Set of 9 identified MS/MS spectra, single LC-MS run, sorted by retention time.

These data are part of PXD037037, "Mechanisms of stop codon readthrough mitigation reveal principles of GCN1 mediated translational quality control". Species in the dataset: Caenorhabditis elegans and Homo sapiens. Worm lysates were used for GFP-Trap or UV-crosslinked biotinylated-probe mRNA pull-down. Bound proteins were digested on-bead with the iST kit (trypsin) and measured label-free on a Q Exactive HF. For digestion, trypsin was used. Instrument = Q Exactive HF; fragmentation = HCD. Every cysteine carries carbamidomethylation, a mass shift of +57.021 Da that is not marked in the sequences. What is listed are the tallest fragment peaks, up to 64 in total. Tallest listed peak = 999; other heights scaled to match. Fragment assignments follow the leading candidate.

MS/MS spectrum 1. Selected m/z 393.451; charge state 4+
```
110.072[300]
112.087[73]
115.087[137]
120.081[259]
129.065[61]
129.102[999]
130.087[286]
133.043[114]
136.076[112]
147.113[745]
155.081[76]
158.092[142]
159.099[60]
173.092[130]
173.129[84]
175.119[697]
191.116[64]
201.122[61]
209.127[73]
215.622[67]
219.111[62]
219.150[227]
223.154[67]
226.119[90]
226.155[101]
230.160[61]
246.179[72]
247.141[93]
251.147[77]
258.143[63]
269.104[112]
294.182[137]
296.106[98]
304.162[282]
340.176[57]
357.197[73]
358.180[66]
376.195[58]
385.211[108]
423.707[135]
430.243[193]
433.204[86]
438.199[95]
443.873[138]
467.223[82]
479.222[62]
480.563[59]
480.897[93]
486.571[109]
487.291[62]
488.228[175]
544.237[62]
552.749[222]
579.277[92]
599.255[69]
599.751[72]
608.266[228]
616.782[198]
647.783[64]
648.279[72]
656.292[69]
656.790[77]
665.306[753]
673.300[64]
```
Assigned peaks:
* 175.119 = y1 +R
* 304.162 = y2 +E
* 433.204 = y3 +E
* 423.707 = y6 2+ +RQE
* 488.228 = y7 2+ +E
* 552.749 = y8 2+ +E
* 616.782 = y9 2+ +Q
* 665.306 = y10 2+ +P
* 443.873 = y10 3+
* 486.571 = y11 3+ +K
* 158.092 = y1-NH3
* 544.237 = y4-H2O
* 479.222 = y7-H2O 2+
* 608.266 = y9-NH3 2+
* 656.790 = y10-NH3 2+
* 112.087 = immonium R-NH3
Matches:
#1 LKPQEERQEEER (prob. 99%)
Mods: none | Elemental formula: C64H107N21O25 | Taxon: Caenorhabditis elegans

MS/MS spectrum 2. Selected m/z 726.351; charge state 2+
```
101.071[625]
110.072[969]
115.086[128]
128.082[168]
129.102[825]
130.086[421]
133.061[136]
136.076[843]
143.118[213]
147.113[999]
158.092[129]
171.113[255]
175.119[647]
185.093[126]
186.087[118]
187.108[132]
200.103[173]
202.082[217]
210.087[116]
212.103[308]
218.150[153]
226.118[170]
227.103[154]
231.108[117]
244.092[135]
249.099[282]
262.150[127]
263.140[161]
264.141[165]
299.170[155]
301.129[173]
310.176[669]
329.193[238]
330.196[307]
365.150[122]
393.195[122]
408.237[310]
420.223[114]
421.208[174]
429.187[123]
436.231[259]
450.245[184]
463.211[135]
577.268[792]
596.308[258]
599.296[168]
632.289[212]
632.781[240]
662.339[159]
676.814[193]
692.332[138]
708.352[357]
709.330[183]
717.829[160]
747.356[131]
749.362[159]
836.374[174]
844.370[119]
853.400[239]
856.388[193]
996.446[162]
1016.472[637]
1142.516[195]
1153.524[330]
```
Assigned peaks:
* 147.113 = y1 +K
* 310.176 = y2 +Y
* 596.308 = y5 +SAQ
* 853.400 = y7 +QE
* 1016.472 = y8 +Y
* 1153.524 = y9 +H
* 577.268 = y9 2+
* 676.814 = y11 2+ +AQ
* 171.113 = b2 +VA
* 299.170 = b3 +Q
* 436.231 = b4 +H
* 599.296 = b5 +Y
* 856.388 = b7 +QE
* 1142.516 = b10 +SAQ
* 129.102 = y1-H2O
* 130.086 = y1-NH3
* 420.223 = y3-H2O
* 421.208 = y3-NH3
* 836.374 = y7-NH3
* 632.289 = y10-H2O 2+
* 632.781 = y10-NH3 2+
* 709.330 = b6-H2O
* 463.211 = b8-H2O 2+
* 996.446 = b9-H2O
* 143.118 = a2
* 408.237 = a4
* 717.829 = p-NH3 2+
* 200.103 = internal-AQ
* 301.129 = internal-HY
* 429.187 = internal-QHY
* 101.071 = immonium Q
* 110.072 = immonium H
* 136.076 = immonium Y
Matches:
#1 VAQHYQESAQYK (prob. 99%)
Mods: none | Elemental formula: C64H94N18O21 | Taxon: Caenorhabditis elegans

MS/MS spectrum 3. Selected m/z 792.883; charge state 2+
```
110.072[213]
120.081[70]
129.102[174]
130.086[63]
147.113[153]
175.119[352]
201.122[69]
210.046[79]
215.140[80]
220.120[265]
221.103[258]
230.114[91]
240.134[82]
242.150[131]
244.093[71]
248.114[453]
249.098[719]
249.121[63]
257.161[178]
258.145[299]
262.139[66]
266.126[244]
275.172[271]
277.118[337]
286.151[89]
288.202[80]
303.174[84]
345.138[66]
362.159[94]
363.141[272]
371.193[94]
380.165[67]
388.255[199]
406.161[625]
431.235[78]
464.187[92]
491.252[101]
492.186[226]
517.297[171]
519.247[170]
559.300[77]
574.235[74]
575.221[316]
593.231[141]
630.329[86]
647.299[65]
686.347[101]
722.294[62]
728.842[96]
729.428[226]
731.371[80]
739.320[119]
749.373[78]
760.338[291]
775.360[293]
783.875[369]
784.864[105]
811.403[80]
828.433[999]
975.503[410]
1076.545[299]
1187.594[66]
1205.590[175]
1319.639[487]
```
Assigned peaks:
* 175.119 = y1 +R
* 303.174 = y2 +Q
* 431.235 = y3 +Q
* 559.300 = y4 +Q
* 630.329 = y5 +A
* 731.371 = y6 +T
* 828.433 = y7 +P
* 975.503 = y8 +F
* 1076.545 = y9 +T
* 1205.590 = y10 +E
* 1319.639 = y11 +N
* 728.842 = y12 2+ +H
* 266.126 = b2 +QH
* 380.165 = b3 +N
* 286.151 = y2-NH3
* 811.403 = y7-NH3
* 1187.594 = y10-H2O
* 248.114 = b2-H2O
* 249.098 = b2-NH3
* 362.159 = b3-H2O
* 363.141 = b3-NH3
* 492.186 = b4-NH3
* 593.231 = b5-NH3
* 739.320 = b6-H2O
* 783.875 = p-H2O 2+
* 244.093 = internal-NE
* 249.121 = internal-TF
* 345.138 = internal-NET
* 110.072 = immonium H
* 120.081 = immonium F
Matches:
#1 QHNETFPTAQQQR (prob. 99%)
Mods: none | Elemental formula: C66H101N23O23 | Taxon: Caenorhabditis elegans

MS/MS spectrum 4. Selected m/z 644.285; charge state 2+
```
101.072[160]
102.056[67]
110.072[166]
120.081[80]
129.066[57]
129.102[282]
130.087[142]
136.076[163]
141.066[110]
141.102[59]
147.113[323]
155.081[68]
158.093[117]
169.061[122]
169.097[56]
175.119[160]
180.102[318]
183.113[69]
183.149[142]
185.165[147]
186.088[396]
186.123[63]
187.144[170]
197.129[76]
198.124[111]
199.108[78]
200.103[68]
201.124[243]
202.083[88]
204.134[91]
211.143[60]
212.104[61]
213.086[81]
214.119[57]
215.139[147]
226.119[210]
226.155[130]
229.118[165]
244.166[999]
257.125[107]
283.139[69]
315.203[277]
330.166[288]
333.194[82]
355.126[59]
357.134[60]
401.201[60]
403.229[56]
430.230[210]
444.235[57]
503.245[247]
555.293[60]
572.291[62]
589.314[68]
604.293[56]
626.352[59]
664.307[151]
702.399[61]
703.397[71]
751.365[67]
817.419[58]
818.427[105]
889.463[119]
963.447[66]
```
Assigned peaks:
* 147.113 = y1 +K
* 503.245 = y5
* 604.293 = y6 +T
* 751.365 = y7 +F
* 129.102 = y1-H2O
* 130.087 = y1-NH3
* 963.447 = y9-CH4SO
* 197.129 = b2-CH4SO
* 102.056 = immonium E
* 120.081 = immonium F
Matches:
#1 IM[Oxidation]EM[Oxidation]FTPSGDK (prob. 90%)
Mods: oxidation on M2 and oxidation on M4 | Elemental formula: C54H86N12O20S2 | Taxon: Caenorhabditis elegans

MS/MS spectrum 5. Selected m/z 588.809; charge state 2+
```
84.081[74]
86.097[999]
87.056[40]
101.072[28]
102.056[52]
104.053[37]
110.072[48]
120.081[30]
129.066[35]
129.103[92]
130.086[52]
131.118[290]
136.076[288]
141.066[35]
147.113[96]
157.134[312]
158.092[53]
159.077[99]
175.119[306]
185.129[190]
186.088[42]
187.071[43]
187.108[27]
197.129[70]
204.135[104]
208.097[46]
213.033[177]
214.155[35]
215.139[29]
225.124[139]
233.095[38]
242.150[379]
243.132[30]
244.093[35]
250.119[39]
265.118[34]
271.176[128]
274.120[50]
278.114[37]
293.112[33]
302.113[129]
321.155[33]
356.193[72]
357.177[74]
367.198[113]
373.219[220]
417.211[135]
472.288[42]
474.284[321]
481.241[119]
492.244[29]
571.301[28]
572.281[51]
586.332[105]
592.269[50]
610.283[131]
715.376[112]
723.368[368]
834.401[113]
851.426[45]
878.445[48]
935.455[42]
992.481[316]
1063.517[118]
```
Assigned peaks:
* 175.119 = y1 +R
* 373.219 = y3 +PT
* 472.288 = y4 +V
* 586.332 = y5 +N
* 715.376 = y6 +E
* 878.445 = y7 +Y
* 935.455 = y8 +G
* 992.481 = y9 +G
* 1063.517 = y10 +A
* 185.129 = b2 +LA
* 242.150 = b3 +G
* 158.092 = y1-NH3
* 356.193 = y3-NH3
* 157.134 = a2
* 214.155 = a3
* 101.072 = internal-AG-CO
* 129.066 = internal-AG
* 186.088 = internal-AGG
* 197.129 = internal-VP
* 244.093 = internal-EN
* 265.118 = internal-YE-CO
* 278.114 = internal-GGY
* 293.112 = internal-YE
* 86.097 = immonium L/I
* 87.056 = immonium N
* 102.056 = immonium E
* 136.076 = immonium Y
Matches:
#1 LAGGYENVPTR (prob. 90%)
Mods: none | Elemental formula: C51H81N15O17 | Taxon: Caenorhabditis elegans

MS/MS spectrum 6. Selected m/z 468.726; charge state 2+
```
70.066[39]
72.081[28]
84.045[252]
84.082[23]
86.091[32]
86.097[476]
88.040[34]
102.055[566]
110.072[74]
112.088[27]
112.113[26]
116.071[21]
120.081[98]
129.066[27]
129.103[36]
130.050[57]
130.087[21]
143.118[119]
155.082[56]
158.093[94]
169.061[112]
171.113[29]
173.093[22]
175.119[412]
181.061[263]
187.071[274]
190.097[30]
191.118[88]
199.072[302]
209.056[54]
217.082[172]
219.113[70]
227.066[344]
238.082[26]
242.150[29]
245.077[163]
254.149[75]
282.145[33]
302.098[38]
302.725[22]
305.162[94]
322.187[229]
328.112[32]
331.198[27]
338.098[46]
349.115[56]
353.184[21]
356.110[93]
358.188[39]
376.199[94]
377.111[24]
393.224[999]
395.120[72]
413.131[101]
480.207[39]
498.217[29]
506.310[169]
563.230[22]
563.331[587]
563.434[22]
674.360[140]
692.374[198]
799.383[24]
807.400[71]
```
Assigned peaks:
* 175.119 = y1 +R
* 322.187 = y2 +F
* 393.224 = y3 +A
* 506.310 = y4 +I
* 563.331 = y5 +G
* 692.374 = y6 +E
* 807.400 = y7 +D
* 245.077 = b2 +ED
* 158.093 = y1-NH3
* 305.162 = y2-NH3
* 376.199 = y3-NH3
* 674.360 = y6-H2O
* 227.066 = b2-H2O
* 356.110 = b3-H2O
* 413.131 = b4-H2O
* 102.055 = a1
* 217.082 = a2
* 143.118 = internal-GI-CO
* 169.061 = internal-EG-H2O
* 171.113 = internal-GI
* 187.071 = internal-EG
* 191.118 = internal-AF-CO
* 219.113 = internal-AF
* 242.150 = internal-GIA
* 302.098 = internal-DEG
* 84.045 = immonium E-H2O
* 86.097 = immonium L/I
* 88.040 = immonium D
* 112.088 = immonium R-NH3
* 120.081 = immonium F
Matches:
#1 EDEGIAFR (prob. 99%)
Mods: none | Elemental formula: C40H61N11O15 | Taxon: Caenorhabditis elegans

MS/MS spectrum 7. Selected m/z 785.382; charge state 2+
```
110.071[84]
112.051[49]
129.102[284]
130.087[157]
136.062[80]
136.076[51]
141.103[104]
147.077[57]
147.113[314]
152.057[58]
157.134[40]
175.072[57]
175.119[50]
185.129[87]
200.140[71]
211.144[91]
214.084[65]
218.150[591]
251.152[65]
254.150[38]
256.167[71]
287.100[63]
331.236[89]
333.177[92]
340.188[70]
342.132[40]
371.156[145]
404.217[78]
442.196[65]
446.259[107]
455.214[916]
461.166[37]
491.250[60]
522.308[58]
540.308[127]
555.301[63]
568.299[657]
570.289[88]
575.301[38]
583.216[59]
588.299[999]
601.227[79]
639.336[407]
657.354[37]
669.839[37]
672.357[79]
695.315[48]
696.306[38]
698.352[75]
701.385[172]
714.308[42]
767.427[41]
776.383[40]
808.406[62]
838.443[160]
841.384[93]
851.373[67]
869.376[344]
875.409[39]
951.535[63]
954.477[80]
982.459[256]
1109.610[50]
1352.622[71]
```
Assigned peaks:
* 147.113 = y1 +K
* 218.150 = y2 +A
* 333.177 = y3 +D
* 404.217 = y4 +A
* 491.250 = y5 +S
* 588.299 = y6 +P
* 701.385 = y7 +I
* 838.443 = y8 +H
* 951.535 = y9 +I
* 1109.610 = y11 +GT
* 555.301 = y11 2+
* 669.839 = y14 2+ +GGD
* 698.352 = y15 2+ +G
* 175.072 = b2 +SS
* 461.166 = b6
* 869.376 = b10
* 982.459 = b11 +I
* 1352.622 = b15
* 129.102 = y1-H2O
* 130.087 = y1-NH3
* 200.140 = y2-H2O
* 570.289 = y6-H2O
* 214.084 = b3-H2O
* 601.227 = b8-H2O
* 714.308 = b9-H2O
* 851.373 = b10-H2O
* 147.077 = a2
* 841.384 = a10
* 776.383 = p-H2O 2+
* 211.144 = internal-IP
* 251.152 = internal-IH
* 287.100 = internal-GGGD
* 371.156 = internal-PSAD
* 442.196 = internal-PSADA
* 110.071 = immonium H
Matches:
#1 SSGGGDGTIHIPSADAK (prob. 99%)
Mods: none | Elemental formula: C64H104N20O26 | Taxon: Caenorhabditis elegans

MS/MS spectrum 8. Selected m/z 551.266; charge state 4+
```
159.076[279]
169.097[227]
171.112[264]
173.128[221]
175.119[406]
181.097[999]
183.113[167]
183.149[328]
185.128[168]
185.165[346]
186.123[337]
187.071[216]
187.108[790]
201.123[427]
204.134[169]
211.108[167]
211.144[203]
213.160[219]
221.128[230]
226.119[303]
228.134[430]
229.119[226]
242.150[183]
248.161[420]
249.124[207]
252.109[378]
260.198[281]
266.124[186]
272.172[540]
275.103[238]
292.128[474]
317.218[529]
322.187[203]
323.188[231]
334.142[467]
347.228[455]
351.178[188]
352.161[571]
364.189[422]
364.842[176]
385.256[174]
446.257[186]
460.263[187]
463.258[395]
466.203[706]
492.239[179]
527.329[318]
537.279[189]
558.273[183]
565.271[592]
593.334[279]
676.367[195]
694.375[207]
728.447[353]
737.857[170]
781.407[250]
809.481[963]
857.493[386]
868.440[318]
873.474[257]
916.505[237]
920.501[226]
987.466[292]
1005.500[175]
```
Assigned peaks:
* 260.198 = y2 +LK
* 317.218 = y3 +G
* 446.257 = y4 +E
* 593.334 = y5 +F
* 694.375 = y6 +T
* 781.407 = y7 +S
* 868.440 = y8 +S
* 1005.500 = y9 +H
* 737.857 = y13 2+
* 492.239 = y13 3+
* 352.161 = b3 +DVH
* 466.203 = b4 +N
* 565.271 = b5 +V
* 676.367 = y6-H2O
* 558.273 = y10-H2O 2+
* 187.108 = a2
* 537.279 = a5
* 334.142 = internal-FEG
* 351.178 = internal-VHN
Matches:
#1 DVHNVYGFHQHSSTFEGLK (prob. 99%)
Mods: none | Elemental formula: C99H140N28O30 | Taxon: Caenorhabditis elegans

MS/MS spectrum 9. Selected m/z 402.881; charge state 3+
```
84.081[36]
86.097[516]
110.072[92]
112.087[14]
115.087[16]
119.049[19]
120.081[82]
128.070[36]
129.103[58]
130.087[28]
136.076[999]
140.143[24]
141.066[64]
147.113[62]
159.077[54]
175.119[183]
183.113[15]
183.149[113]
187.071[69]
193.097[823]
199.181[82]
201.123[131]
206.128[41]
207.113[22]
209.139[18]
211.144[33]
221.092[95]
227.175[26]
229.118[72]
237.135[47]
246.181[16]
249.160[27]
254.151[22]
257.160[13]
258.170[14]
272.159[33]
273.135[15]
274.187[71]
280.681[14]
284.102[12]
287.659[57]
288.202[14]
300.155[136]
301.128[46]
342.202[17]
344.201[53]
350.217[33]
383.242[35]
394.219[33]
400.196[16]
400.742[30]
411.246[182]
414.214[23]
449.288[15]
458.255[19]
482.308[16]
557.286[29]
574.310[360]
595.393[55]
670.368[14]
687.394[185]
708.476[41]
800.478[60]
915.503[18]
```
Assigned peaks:
* 175.119 = y1 +R
* 274.187 = y2 +V
* 411.246 = y3 +H
* 206.128 = y3 2+
* 574.310 = y4 +Y
* 287.659 = y4 2+
* 687.394 = y5 +L
* 344.201 = y5 2+
* 800.478 = y6 +L
* 400.742 = y6 2+
* 915.503 = y7 +D
* 458.255 = y7 2+
* 221.092 = b2 +GY
* 257.160 = y2-NH3
* 394.219 = y3-NH3
* 557.286 = y4-NH3
* 670.368 = y5-NH3
* 193.097 = a2
* 159.077 = internal-AD-CO
* 187.071 = internal-AD
* 199.181 = internal-LL-CO
* 201.123 = internal-DL-CO
* 209.139 = internal-HV-CO
* 227.175 = internal-LL
* 229.118 = internal-DL
* 237.135 = internal-HV
* 273.135 = internal-YH-CO
* 300.155 = internal-ADL
* 301.128 = internal-YH
* 342.202 = internal-DLL
* 400.196 = internal-YHV
* 414.214 = internal-LYH
* 86.097 = immonium L/I
* 110.072 = immonium H
* 112.087 = immonium R-NH3
* 136.076 = immonium Y
Matches:
#1 GYADLLYHVR (prob. 99%)
Mods: none | Elemental formula: C56H83N15O15 | Taxon: Caenorhabditis elegans